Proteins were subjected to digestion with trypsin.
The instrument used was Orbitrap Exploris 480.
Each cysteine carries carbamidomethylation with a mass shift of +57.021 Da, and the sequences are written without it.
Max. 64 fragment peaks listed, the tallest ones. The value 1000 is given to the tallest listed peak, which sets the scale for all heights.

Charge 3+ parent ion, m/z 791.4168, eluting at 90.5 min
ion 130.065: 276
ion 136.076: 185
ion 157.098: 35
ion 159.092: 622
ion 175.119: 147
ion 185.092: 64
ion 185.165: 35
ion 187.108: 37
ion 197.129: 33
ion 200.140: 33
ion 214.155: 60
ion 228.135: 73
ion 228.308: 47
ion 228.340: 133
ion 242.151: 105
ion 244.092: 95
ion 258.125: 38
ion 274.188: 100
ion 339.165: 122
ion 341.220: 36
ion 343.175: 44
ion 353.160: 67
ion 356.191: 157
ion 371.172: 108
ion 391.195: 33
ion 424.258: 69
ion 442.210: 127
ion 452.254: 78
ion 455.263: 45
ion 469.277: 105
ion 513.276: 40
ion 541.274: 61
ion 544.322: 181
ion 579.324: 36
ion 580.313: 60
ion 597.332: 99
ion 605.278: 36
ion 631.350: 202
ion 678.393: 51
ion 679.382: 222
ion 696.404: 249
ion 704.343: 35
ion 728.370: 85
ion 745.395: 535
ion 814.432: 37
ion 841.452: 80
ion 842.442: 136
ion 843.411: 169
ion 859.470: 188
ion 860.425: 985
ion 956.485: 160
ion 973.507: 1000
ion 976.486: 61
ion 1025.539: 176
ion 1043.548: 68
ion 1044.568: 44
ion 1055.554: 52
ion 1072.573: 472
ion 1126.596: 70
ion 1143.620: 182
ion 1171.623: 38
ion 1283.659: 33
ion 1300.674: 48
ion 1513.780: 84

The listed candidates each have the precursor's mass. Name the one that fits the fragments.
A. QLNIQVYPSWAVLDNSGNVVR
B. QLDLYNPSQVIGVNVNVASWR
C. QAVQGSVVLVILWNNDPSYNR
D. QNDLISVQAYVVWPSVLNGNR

Option A, QLNIQVYPSWAVLDNSGNVVR. Counting the matched b and y ions gives 18 for A, 3 for B, 2 for C and 1 for D.

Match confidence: 99%
Peak assignments: 136.08 = immonium Y; 157.10 = int PS-28; 159.09 = immonium W; 175.12 = y_1; 185.09 = int PS; 200.14 = int LN-28; 214.16 = a_2; 228.14 = int LN; 242.15 = b_2; 258.13 = int WA; 274.19 = y_2; 339.17 = b_3-17; 341.22 = int LNI; 353.16 = int PSW-18; 356.19 = b_3; 371.17 = int PSW; 391.20 = int QVY; 442.21 = int PSWA; 452.25 = b_4-17; 455.26 = int NIQV; 469.28 = b_4; 541.27 = int PSWAV; 544.32 = y_5; 579.32 = b_5-18; 580.31 = b_5-17; 597.33 = b_5; 631.35 = y_6; 678.39 = b_6-18; 679.38 = b_6-17; 696.40 = b_6; 728.37 = y_7-17; 745.40 = y_7; 841.45 = b_7-18; 842.44 = b_7-17; 859.47 = b_7; 860.43 = y_8; 956.49 = y_9-17; 973.51 = y_9; 1025.54 = b_9-18; 1043.55 = b_9; 1055.55 = y_10-17; 1072.57 = y_10; 1126.60 = y_11-17; 1143.62 = y_11; 1283.66 = b_11-17; 1300.67 = b_11; 1513.78 = y_14